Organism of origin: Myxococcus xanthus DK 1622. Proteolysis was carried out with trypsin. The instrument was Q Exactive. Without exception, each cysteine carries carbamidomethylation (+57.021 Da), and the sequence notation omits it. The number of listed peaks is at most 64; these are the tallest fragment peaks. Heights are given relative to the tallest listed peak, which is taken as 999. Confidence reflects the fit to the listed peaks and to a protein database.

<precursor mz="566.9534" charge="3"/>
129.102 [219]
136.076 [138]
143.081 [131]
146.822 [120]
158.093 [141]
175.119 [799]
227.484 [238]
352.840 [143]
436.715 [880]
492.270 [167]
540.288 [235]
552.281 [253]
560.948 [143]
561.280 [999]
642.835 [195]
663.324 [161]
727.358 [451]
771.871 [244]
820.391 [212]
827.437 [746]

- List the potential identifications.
  REEATERPVAGEQAR
Confidence: confident

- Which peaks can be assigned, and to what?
  175.12 [y1]; 827.44 [y8]; 492.27 [y9 2+]; 642.84 [y12 2+]; 771.87 [y14 2+]; 436.72 [b7 2+]; 663.32 [b12 2+]; 727.36 [b13 2+]; 158.09 [y1-NH3]; 560.95 [precursor-H2O 3+]; 561.28 [precursor-NH3 3+]

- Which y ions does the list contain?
  y1, y8, y9, y12 and y14.

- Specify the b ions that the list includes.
  b7, b12 and b13.

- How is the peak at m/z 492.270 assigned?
  You are looking at y9 2+ at m/z 492.270, which corresponds to the last 9 residues (RPVAGEQAR), charge 2+.